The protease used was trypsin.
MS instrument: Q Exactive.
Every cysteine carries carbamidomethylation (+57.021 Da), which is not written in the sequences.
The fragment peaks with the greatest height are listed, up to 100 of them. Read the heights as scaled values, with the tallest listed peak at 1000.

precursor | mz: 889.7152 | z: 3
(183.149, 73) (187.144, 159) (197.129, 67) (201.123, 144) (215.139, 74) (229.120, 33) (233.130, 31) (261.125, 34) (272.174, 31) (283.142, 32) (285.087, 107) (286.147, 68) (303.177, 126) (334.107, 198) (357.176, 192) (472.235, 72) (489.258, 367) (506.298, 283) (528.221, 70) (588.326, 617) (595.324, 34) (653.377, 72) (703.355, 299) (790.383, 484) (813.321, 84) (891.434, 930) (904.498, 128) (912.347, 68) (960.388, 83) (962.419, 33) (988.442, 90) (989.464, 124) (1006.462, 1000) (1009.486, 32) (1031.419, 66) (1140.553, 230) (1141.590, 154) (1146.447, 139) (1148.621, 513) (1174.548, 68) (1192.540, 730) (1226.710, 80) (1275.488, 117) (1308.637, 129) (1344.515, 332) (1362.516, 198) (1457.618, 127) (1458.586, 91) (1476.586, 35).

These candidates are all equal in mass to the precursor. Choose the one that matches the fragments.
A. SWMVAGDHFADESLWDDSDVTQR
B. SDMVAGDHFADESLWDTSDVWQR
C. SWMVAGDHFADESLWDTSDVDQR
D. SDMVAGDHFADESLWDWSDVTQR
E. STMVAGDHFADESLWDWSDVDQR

Final answer: B, SDMVAGDHFADESLWDTSDVWQR. Compare the matched b and y ions: 1 for A, 15 for B, 1 for C, 11 for D and 1 for E.

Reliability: 0.99
Assignments: 303.177 is y2 +QR | 489.258 is y3 +W | 588.326 is y4 +V | 703.355 is y5 +D | 790.383 is y6 +S | 891.434 is y7 +T | 1006.462 is y8 +D | 1192.540 is y9 +W | 334.107 is b3 +SDM | 813.321 is b8 | 960.388 is b9 +F | 1031.419 is b10 +A | 1146.447 is b11 +D | 1275.488 is b12 +E | 1362.516 is b13 +S | 286.147 is y2-NH3 | 472.235 is y3-NH3 | 988.442 is y8-H2O | 1344.515 is b13-H2O | 1457.618 is b14-H2O | 201.123 is internal SL